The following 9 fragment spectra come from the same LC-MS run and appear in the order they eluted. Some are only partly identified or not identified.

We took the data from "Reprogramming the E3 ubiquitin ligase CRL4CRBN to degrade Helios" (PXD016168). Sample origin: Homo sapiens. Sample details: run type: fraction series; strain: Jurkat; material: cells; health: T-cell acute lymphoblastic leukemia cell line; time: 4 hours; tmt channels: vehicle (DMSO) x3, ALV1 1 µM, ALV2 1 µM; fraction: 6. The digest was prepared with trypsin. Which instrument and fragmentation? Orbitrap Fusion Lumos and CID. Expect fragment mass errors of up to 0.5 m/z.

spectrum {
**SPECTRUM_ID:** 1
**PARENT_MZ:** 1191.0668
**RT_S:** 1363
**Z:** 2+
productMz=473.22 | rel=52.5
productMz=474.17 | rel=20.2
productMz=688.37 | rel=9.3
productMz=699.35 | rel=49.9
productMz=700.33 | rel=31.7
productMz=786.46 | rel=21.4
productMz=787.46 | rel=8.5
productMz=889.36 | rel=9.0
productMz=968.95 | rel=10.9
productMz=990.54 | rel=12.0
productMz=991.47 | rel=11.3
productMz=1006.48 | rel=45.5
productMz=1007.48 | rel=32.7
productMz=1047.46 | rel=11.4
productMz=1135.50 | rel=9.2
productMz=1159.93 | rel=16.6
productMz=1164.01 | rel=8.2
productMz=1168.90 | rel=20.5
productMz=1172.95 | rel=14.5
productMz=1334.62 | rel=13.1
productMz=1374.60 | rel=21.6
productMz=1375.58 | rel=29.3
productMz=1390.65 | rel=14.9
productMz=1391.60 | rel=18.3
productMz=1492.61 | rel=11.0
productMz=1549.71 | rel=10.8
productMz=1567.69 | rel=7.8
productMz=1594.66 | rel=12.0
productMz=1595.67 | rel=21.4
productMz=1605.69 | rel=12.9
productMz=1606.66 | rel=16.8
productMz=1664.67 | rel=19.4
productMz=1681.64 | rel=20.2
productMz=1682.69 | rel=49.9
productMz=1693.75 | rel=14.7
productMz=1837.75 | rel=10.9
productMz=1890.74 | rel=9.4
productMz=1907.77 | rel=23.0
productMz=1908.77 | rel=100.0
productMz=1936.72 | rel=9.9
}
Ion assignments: y7 = 699.35, y8 = 786.46, y10 = 1006.48, y11 = 1135.50, y14 = 1390.65, y17 = 1605.69, y21 = 1907.77, b3 = 473.22, b6 = 688.37, b9 = 889.36, b10 = 990.54, b11 = 1047.46, b14 = 1374.60, b16 = 1594.66, b17 = 1681.64, y21-NH3 = 1890.74, b3 iso1 = 474.17, y8 iso1 = 787.46, y10 iso1 = 1007.48
Peptide: [+229.1629]-GADAGSSGGTGPTEGYSPPAASTR via the M+1 peak
Match confidence: 90%
Formula: C95[13C]4H155N28[15N]O39; Monoisotopic mass: 2379.1142 Da

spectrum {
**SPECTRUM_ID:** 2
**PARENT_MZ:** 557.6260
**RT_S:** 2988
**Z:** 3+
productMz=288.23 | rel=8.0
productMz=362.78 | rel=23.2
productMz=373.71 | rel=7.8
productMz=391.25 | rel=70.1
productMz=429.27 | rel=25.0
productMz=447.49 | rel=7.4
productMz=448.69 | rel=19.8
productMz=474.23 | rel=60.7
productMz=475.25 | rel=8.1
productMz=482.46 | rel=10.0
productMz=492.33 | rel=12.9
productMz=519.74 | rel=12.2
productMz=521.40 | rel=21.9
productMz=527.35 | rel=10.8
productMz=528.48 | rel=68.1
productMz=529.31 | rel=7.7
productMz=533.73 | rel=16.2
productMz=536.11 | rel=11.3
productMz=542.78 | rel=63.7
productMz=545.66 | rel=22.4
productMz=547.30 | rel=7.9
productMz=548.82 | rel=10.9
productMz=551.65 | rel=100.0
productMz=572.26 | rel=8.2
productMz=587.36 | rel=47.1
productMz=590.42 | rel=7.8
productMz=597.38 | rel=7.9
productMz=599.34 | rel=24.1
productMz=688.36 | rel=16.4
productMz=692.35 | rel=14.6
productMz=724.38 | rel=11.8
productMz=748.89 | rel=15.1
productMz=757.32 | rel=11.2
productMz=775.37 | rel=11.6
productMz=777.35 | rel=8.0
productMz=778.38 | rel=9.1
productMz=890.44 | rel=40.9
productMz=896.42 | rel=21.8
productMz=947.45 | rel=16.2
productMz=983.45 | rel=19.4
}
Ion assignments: y2 = 288.23, y3 = 474.23, y4 = 587.36, y5 = 724.38, y5++ = 362.78, y6++ = 391.25, y7 = 896.42, y7++ = 448.69, y8 = 983.45, y8++ = 492.33, y9++ = 572.26, b2 = 429.27, b3 = 528.48, b4 = 688.36, b5 = 775.37, b6 = 890.44, b7 = 947.45, b8++ = 542.78, b9++ = 599.34, b10++ = 692.35, b11++ = 748.89, b5-H2O = 757.32, b8-H2O++ = 533.73, b9-H2O++ = 590.42, prec-H2O+++ = 551.65, y3 iso1 = 475.25, b3 iso1 = 529.31
Peptide: [+229.1629]-QAVC[+57.0215]SN[+0.9840]GHIWLR
Match confidence: 99%
Formula: C70[13C]4H116N21[15N]O20S; Monoisotopic mass: 1669.8562 Da

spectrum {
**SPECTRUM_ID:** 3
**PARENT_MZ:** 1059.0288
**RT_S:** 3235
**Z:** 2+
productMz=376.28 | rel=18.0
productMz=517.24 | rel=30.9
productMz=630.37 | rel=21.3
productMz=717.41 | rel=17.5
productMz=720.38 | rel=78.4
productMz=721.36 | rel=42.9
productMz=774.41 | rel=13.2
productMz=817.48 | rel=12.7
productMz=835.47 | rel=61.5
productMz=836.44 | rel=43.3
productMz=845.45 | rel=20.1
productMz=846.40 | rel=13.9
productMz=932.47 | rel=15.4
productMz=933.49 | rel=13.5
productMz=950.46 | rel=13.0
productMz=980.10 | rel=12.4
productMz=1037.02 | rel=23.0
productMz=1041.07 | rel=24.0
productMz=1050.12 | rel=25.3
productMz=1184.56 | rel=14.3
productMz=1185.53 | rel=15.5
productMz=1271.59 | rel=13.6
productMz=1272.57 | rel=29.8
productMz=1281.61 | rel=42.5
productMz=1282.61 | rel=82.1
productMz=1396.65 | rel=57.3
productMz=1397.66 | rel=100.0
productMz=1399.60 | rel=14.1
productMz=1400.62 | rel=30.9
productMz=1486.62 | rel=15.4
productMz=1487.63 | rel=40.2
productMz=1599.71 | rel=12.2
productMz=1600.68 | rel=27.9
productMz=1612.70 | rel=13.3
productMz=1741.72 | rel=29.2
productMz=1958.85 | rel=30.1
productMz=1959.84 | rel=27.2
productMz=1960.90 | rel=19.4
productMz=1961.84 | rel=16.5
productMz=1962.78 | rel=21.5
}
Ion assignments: y1 = 376.28, y4 = 720.38, y5 = 835.47, y6 = 950.46, y8 = 1184.56, y9 = 1271.59, y11 = 1399.60, y12 = 1486.62, y13 = 1599.71, b3 = 517.24, b4 = 630.37, b5 = 717.41, b6 = 774.41, b7 = 845.45, b8 = 932.47, b11 = 1281.61, b12 = 1396.65, a7 = 817.48, y4 iso1 = 721.36, b7 iso1 = 846.40
Peptide: [+229.1629]-GTELSGASSFDDTNEK[+229.1629] via the M+1 peak
Match confidence: 99%
Formula: C83[13C]8H144N20[15N]2O35; Monoisotopic mass: 2115.0374 Da

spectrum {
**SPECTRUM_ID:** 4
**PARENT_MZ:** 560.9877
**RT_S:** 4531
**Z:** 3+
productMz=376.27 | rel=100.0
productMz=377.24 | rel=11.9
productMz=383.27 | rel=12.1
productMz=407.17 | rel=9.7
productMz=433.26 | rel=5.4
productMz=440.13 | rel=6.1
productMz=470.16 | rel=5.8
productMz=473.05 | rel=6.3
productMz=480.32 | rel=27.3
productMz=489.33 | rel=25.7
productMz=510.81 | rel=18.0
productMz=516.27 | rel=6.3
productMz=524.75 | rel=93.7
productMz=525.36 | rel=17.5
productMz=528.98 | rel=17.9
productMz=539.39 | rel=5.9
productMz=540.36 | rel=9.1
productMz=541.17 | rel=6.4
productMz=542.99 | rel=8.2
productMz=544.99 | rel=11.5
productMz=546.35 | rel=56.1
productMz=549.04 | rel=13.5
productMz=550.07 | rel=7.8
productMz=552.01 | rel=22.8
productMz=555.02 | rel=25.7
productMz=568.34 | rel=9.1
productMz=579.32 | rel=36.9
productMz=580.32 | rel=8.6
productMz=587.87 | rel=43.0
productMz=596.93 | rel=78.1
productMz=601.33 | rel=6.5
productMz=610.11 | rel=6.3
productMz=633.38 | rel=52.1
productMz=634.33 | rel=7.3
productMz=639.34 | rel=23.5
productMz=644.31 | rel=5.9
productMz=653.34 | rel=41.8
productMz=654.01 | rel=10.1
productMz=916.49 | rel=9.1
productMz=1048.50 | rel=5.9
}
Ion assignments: y1 = 376.27, y2 = 489.33, y3 = 546.35, y4 = 633.38, y7 = 916.49, y8++ = 552.01, y9++ = 601.33, b2 = 480.32, b3 = 579.32, b4++ = 383.27, b7 = 1048.50, b7++ = 524.75, b8++ = 568.34, b9++ = 596.93, b10++ = 653.34, y8-H2O++ = 542.99, b9-H2O++ = 587.87, b10-H2O++ = 644.31, prec-H2O+++ = 555.02, y1 iso1 = 377.24, b3 iso1 = 580.32, y4 iso1 = 634.33
Peptide: [+229.1629]-IHVWN[-17.0265]GESGIK[+229.1629]
Match confidence: 65%
Alternatives: none of these (confidence 35%)

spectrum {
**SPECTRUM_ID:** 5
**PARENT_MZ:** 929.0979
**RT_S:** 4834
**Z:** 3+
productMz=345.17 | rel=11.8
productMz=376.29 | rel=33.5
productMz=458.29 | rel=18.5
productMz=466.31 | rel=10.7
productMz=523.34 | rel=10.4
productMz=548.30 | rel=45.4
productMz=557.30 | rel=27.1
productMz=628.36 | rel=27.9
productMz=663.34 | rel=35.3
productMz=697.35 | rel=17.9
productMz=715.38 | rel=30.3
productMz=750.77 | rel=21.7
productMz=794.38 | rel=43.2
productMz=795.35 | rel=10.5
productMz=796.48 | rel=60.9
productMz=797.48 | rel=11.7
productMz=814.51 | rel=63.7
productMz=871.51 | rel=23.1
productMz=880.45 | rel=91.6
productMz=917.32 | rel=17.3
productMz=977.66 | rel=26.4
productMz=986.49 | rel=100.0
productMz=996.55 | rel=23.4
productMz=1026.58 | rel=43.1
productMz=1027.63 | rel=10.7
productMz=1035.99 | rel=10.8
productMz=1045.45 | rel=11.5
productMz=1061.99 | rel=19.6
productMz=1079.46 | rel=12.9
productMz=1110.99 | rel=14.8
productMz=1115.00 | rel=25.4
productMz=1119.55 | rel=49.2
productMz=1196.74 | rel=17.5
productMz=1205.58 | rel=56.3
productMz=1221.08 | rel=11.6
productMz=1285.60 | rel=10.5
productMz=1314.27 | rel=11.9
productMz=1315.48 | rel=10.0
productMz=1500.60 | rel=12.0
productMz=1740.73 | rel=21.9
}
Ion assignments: y1 = 376.29, y3 = 548.30, y4 = 663.34, y5 = 794.38, y6++ = 466.31, y7 = 1045.45, y7++ = 523.34, y12 = 1500.60, y12++ = 750.77, y14++ = 880.45, y16++ = 986.49, y17++ = 1035.99, y18++ = 1079.46, y19++ = 1115.00, y21++ = 1221.08, b1 = 345.17, b2 = 458.29, b3 = 557.30, b4 = 628.36, b5 = 715.38, b6 = 814.51, b8 = 1026.58, b10 = 1285.60, b15 = 1740.73, b17++ = 996.55, b18++ = 1061.99, b19++ = 1119.55, b21++ = 1205.58, b5-H2O = 697.35, b6-H2O = 796.48, b21-H2O++ = 1196.74, y5 iso1 = 795.35, b6-H2O iso1 = 797.48, b8 iso1 = 1027.63
Peptide: [+229.1629]-DLVASVPDMQGD[-18.0106]GEDNHMDGDK[+229.1629]
Match confidence: 40%
Alternatives: [+229.1629]-DLVASVPDMQGDGED[-18.0106]NHMDGDK[+229.1629] (confidence 40%); [+229.1629]-DLVASVPDMQGDGE[-18.0106]DNHMDGDK[+229.1629] (confidence 5%)

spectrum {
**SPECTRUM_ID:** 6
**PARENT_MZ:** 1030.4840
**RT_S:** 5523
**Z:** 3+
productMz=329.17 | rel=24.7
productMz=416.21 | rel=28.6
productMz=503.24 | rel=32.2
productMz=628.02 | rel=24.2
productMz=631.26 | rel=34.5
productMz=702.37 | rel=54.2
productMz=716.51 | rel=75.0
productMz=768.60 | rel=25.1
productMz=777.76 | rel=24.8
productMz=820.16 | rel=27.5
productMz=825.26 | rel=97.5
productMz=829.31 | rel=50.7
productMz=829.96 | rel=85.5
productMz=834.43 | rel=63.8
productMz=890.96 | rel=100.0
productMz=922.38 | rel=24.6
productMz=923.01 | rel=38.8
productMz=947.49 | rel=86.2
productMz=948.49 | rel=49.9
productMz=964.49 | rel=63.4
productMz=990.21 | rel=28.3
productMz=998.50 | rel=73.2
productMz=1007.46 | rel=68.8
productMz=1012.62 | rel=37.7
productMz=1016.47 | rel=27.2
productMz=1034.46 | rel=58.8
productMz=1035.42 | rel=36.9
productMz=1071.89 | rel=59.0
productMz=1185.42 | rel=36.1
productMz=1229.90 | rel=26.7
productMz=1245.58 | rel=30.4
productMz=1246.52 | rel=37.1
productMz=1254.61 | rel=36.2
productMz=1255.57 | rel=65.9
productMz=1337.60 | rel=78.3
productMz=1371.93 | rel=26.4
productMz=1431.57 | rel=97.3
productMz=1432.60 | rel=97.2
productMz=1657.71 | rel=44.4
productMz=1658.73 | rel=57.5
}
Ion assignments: y3 = 329.17, y4 = 416.21, y5 = 503.24, y6 = 631.26, y7 = 702.37, y12 = 1246.52, y16 = 1657.71, y16++ = 829.31, y20++ = 1071.89, y22++ = 1185.42, b6 = 834.43, b7 = 947.49, b8 = 1034.46, b10 = 1245.58, b11 = 1431.57, b21++ = 1229.90, b23++ = 1337.60, b8-H2O = 1016.47, b24-H2O++ = 1371.93, y17++ or b15++ = 922.38, b7 iso1 = 948.49, b8 iso1 = 1035.42, b11 iso1 = 1432.60
Peptide: [+229.1629]-SGDTEDLSPNWPLNSQEDTAAQSSPGR via the M+1 peak
Match confidence: 85%
Alternatives: none of these (confidence 15%)
Formula: C125[13C]4H199N36[15N]O51; Monoisotopic mass: 3087.4220 Da

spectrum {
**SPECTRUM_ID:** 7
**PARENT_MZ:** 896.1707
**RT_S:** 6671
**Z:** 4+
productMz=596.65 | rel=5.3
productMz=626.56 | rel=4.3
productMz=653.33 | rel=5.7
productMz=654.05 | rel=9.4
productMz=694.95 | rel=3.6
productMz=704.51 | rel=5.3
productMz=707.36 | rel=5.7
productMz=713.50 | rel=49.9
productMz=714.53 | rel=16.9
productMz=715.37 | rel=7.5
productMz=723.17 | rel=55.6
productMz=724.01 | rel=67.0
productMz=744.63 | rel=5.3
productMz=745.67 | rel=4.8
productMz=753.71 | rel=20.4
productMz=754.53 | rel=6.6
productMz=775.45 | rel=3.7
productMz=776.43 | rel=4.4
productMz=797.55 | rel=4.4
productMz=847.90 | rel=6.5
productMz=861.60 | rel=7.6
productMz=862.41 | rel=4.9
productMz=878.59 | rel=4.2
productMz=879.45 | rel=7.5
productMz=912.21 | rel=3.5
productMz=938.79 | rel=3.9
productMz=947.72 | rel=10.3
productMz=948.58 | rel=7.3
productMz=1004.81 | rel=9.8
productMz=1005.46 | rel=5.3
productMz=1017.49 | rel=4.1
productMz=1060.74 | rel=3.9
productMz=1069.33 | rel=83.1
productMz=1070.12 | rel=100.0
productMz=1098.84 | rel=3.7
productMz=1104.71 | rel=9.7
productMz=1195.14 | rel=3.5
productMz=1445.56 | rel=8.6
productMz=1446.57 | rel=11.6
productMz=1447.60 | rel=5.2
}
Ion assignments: y6 = 707.36, y8 = 879.45, y13 = 1445.56, y13++ = 723.17, b9++ = 653.33, b11++ = 753.71, b14++ = 912.21, b15++ = 947.72, b16++ = 1004.81, b17++ = 1069.33
Peptide: [+229.1629]-RDNSDFDLLTVSETANEPPQDEGN[+0.9840]SFNSPR
Match confidence: 45%
Alternatives: [+229.1629]-RDNSDFDLLTVSETANEPPQDEGNSFNSPR via the M+1 peak (confidence 15%); [+229.1629]-RDNSDFDLLTVSETANEPPQDEGNSFN[+0.9840]SPR (confidence 10%); [+229.1629]-RDN[+0.9840]SDFDLLTVSETANEPPQDEGNSFNSPR (confidence 5%); none of these (confidence 25%)

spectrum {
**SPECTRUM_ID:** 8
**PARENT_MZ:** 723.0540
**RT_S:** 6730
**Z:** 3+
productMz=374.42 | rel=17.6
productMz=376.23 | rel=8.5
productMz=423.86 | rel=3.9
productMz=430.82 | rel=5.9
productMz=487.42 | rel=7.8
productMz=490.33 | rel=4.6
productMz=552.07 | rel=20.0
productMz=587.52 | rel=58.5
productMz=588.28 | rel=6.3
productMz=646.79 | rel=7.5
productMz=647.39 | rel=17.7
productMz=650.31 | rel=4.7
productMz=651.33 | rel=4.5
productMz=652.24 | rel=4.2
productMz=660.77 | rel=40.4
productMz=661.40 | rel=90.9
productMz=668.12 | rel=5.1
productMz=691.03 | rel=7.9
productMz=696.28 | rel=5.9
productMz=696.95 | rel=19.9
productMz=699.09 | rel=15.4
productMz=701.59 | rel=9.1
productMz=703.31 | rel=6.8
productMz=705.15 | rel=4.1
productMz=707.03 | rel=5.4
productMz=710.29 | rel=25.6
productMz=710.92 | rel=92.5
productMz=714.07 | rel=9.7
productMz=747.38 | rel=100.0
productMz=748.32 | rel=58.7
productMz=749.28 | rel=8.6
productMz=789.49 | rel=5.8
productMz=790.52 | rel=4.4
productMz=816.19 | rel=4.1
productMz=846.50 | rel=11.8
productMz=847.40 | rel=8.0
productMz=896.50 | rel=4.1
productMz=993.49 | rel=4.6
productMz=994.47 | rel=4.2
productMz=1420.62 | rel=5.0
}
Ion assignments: y1 = 376.23, y2 = 490.33, y3 = 650.31, y4 = 747.38, y5 = 846.50, y5++ = 423.86, y6 = 993.49, b6++ = 430.82, b7++ = 487.42, b8++ = 552.07, b9++ = 587.52, b10++ = 660.77, b11++ = 710.29, b11-H2O++ = 701.59, b2 or y4++ = 374.42, y4 iso1 = 748.32
Peptide: [+229.1629]-SGVYSHLEAFVPC[+57.0215]NK[+229.1629] via the M+1 peak
Match confidence: 99%
Formula: C92[13C]8H154N22[15N]2O27S; Monoisotopic mass: 2165.1345 Da

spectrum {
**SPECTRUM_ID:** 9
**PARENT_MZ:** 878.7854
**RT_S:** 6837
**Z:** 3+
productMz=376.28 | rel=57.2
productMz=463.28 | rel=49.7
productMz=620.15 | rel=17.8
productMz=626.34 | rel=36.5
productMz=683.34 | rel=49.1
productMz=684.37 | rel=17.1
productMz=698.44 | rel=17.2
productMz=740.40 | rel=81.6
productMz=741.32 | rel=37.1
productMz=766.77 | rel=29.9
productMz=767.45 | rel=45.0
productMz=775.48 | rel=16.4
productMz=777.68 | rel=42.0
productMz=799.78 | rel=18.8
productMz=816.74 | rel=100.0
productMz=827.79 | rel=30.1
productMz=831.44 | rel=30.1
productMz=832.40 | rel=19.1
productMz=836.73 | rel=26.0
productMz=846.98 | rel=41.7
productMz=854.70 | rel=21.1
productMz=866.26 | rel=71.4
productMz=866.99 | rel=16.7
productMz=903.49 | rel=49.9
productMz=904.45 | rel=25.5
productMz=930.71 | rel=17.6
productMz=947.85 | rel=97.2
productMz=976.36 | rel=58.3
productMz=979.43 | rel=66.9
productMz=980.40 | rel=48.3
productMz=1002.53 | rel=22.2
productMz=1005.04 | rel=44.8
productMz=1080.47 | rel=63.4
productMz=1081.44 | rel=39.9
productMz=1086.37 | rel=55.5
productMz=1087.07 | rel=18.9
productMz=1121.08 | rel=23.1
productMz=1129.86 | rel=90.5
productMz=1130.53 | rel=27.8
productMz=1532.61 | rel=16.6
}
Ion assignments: y1 = 376.28, y2 = 463.28, y3 = 626.34, y4 = 683.34, y5 = 740.40, y6 = 903.49, y7 = 1002.53, y13++ = 777.68, y14++ = 827.79, b13++ = 767.45, b14++ = 816.74, b15++ = 866.26, b16++ = 947.85, b17++ = 976.36, b18++ = 1005.04, b19++ = 1086.37, b20++ = 1129.86, b20-H2O++ = 1121.08, y4 iso1 = 684.37, y5 iso1 = 741.32, y6 iso1 = 904.45
Peptide: [+229.1629]-SGC[+57.0215]Q[+0.9840]MSVTPQGGIVVYGGYSK[+229.1629]
Match confidence: 55%
Alternatives: [+229.1629]-SGC[+57.0215]QMSVTPQ[+0.9840]GGIVVYGGYSK[+229.1629] (confidence 20%); none of these (confidence 25%)